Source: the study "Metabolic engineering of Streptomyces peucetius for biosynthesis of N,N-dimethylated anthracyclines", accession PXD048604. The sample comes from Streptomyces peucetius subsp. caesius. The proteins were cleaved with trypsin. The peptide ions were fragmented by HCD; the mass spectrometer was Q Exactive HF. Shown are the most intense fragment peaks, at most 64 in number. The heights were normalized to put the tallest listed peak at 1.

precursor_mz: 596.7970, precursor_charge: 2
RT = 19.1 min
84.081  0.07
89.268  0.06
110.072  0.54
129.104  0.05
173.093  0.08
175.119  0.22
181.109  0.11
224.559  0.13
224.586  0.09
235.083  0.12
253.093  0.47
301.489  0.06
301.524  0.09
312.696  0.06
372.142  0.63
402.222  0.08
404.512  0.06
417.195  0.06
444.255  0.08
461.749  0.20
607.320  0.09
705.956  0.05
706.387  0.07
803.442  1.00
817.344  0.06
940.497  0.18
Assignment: HDHPVYPTAR - 0.99
Elemental formula: C53H77N17O15
Calculated monoisotopic mass: 1191.5785 Da
Precursor error: +0.8 ppm
Cleavages seen: 6 of 9
Neutral mass: 1191.579 Da
Ions assigned: 110.072 [imm H], 173.093 [int TA], 175.119 [y1], 235.083 [b2-H2O], 253.093 [b2], 372.142 [b3-H2O], 402.222 [y7 2+], 444.255 [y4], 461.749 [y8-H2O 2+], 607.320 [y5], 706.387 [y6], 803.442 [y7], 940.497 [y8]